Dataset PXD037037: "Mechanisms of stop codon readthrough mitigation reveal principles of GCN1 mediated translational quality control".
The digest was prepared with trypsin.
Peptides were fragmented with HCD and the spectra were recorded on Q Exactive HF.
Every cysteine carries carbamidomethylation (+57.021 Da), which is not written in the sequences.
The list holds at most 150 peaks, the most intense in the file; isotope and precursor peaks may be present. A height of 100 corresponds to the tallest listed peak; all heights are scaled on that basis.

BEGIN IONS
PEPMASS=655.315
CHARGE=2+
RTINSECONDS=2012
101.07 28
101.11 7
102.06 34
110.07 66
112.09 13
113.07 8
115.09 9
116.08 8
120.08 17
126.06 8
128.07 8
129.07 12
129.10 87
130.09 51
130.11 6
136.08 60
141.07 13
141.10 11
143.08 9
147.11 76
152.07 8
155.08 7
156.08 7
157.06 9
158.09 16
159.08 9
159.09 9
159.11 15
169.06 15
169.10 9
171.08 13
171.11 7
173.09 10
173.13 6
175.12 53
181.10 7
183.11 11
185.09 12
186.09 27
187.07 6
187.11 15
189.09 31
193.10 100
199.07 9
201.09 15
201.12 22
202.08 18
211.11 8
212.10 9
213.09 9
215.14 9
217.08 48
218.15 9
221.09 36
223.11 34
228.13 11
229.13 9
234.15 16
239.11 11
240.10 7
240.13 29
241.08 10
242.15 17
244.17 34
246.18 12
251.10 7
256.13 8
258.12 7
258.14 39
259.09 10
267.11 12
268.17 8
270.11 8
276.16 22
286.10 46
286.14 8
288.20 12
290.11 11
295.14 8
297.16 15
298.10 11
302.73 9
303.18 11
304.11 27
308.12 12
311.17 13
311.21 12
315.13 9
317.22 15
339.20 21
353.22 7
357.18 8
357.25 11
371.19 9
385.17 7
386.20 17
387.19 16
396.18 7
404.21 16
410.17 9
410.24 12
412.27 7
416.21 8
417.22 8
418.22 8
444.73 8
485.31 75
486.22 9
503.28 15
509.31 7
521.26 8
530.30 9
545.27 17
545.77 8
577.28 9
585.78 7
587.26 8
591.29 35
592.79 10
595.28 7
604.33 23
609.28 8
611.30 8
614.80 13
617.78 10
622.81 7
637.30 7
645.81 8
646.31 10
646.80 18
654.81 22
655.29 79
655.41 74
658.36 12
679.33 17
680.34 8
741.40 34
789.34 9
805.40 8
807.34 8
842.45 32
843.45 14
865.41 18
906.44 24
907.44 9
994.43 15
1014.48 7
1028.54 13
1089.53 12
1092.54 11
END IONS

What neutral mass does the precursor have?
The m/z less the proton mass (1.00728), all multiplied by 2, is 1308.615 Da.

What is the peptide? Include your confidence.
1. GYSNFHTVQEK 0.99

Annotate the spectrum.
101.07: Imm-Q
101.11: Imm-K
102.06: Imm-E
110.07: Imm-H
120.08: Imm-F
129.10: y1-H2O
130.09: y1-NH3
130.11: y1-H2O+i
136.08: Imm-Y
147.11: y1
193.10: a2
221.09: b2
258.14: y2-H2O
276.16: y2
290.11: b3-H2O
308.12: b3
357.18: int(VQE)
371.19: y6(2+)
386.20: y3-H2O
387.19: y3-NH3
404.21: y3
444.73: y7(2+)
503.28: y4
545.27: y9(2+)
545.77: y9(2+)+i
604.33: y5
646.31: parent-H2O(2+)
646.80: parent-NH3(2+)
741.40: y6
789.34: b7-H2O
807.34: b7
1089.53: y9

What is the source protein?
COP9/Signalosome and eIF3 complex-shared subunit 1 (cif-1, Q94261, Caenorhabditis elegans), residues 120 to 130.

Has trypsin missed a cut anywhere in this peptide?
It has none.

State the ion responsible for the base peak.
The ion a2 accounts for m/z 193.10: the first 2 residues (GY), charge 1+, minus CO.